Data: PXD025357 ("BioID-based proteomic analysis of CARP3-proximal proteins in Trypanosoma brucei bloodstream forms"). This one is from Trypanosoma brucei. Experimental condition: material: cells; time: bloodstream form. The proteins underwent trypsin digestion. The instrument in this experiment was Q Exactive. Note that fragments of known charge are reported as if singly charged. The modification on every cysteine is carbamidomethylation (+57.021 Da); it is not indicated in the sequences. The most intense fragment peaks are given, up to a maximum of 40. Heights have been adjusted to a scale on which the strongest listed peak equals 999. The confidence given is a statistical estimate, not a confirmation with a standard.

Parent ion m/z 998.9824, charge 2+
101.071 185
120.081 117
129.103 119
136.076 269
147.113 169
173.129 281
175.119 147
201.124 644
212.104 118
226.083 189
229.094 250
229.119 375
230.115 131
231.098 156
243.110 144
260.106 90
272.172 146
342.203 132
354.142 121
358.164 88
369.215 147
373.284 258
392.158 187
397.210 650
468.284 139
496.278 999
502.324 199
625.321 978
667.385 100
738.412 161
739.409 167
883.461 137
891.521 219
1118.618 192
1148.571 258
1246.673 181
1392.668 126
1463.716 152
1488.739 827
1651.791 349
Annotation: y1+ (147.11); y13+ (1392.67); y14+ (1463.72); b2+ (231.10); y1-H2O+ (129.10); Imm-F (120.08)
Matches:
1) TEFGVACSSIEEVEAALGK (tentative, 60%)
2) something else (tentative, 40%)
Precursor neutral mass: 1995.950 Da